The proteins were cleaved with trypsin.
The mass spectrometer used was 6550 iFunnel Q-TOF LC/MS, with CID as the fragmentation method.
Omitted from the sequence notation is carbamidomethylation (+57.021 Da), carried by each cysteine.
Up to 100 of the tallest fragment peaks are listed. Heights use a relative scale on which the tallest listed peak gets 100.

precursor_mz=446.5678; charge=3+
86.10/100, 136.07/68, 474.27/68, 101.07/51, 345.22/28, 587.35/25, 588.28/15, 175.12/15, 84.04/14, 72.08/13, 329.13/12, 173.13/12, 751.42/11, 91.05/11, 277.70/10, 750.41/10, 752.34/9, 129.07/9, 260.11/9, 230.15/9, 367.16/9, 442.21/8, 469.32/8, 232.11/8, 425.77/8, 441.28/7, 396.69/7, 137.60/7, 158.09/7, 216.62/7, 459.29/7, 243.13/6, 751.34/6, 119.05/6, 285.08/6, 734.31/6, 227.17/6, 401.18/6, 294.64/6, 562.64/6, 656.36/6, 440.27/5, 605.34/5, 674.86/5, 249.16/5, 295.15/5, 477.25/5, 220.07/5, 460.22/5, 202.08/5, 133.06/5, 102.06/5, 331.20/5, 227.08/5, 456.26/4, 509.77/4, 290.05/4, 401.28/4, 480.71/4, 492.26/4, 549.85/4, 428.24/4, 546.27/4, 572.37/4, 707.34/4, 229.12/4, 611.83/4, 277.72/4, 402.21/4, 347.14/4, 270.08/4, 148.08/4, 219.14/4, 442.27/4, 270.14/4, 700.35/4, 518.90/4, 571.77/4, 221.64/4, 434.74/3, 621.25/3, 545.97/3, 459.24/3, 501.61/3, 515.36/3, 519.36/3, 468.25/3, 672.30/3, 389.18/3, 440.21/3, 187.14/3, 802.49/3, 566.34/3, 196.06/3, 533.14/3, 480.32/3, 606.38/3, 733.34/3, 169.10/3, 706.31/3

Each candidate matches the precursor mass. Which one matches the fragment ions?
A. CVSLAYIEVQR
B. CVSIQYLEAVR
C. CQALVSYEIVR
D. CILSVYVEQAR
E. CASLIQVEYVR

Pick B, CVSIQYLEAVR.

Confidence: 99%
Peak labels:
72.08 → immonium V
84.04 → immonium E-H2O
86.10 → immonium L/I
101.07 → immonium Q
102.06 → immonium E
136.07 → immonium Y
137.60 → y2++
158.09 → y1-NH3
175.12 → y1
232.11 → a2
243.13 → int LE
260.11 → b2
329.13 → b3-H2O
345.22 → y3
347.14 → b3
442.21 → b4-H2O
456.26 → y4-H2O
460.22 → b4
474.27 → y4
587.35 → y5
588.28 → b5
733.34 → b6-H2O
734.31 → b6-NH3
750.41 → y6
751.34 → b6